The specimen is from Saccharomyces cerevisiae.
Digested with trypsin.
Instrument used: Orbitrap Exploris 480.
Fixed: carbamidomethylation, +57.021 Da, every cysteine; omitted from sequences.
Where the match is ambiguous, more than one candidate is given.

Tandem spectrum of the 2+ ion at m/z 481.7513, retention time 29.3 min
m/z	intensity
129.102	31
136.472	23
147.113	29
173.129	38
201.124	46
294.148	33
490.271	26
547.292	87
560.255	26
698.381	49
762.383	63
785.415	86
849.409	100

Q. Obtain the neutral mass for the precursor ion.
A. Computed: 961.488 Da. Method: (m/z − 1.00728) × 2.

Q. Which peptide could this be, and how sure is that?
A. {"ISSQGPVM(ox)K": "secure, 99%"}

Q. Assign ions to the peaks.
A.
ion	m/z
y1	147.113
y2	294.148
y4	490.271
y5	547.292
y7	762.383
y8	849.409
b2	201.124
y1-H2O	129.102
y7-CH4SO	698.381
y8-CH4SO	785.415
a2	173.129

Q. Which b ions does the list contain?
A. b2.

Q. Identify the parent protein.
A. Probable quinone oxidoreductase (ZTA1, P38230), residues 105 to 113.